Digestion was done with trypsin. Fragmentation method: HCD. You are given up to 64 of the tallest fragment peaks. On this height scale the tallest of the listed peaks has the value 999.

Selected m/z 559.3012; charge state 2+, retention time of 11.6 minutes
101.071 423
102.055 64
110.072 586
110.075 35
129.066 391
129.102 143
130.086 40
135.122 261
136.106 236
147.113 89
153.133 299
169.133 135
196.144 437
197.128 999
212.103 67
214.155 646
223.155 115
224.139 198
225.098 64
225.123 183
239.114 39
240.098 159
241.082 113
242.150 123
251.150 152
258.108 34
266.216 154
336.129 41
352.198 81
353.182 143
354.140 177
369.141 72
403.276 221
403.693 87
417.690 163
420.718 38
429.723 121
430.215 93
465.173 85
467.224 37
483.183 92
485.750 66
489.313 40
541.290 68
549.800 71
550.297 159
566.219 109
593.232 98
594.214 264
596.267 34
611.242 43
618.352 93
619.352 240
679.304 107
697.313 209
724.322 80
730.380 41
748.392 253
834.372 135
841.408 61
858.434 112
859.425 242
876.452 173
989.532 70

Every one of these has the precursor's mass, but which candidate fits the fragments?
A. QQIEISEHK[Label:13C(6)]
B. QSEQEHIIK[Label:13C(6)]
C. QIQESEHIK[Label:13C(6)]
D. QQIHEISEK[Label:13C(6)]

Result: C, QIQESEHIK[Label:13C(6)]. Count the b and y ions that match: 4 for A, 3 for B, 8 for C and 3 for D.

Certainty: 0.99
Matched peaks: 101.071 = a1, 102.055 = imm(E), 110.072 = imm(H), 135.122 = y1-H2O, 136.106 = y1-NH3, 153.133 = y1, 214.155 = a2, 223.155 = internal HI-CO, 224.139 = b2-H2O, 225.123 = b2-NH3, 240.098 = internal QE-H2O, 242.150 = b2, 251.150 = internal HI, 258.108 = internal QE, 266.216 = y2, 336.129 = internal SEH-H2O, 352.198 = b3-H2O, 353.182 = b3-NH3, 354.140 = internal SEH, 403.276 = y3, 417.690 = b7-H2O²⁺, 429.723 = y7-H2O²⁺, 430.215 = y7-NH3²⁺, 467.224 = internal SEHI, 483.183 = internal ESEH, 550.297 = prec-H2O²⁺, 619.352 = y5, 697.313 = b6-H2O, 730.380 = y6-H2O, 748.392 = y6, 834.372 = b7-H2O, 858.434 = y7-H2O, 859.425 = y7-NH3, 876.452 = y7, 989.532 = y8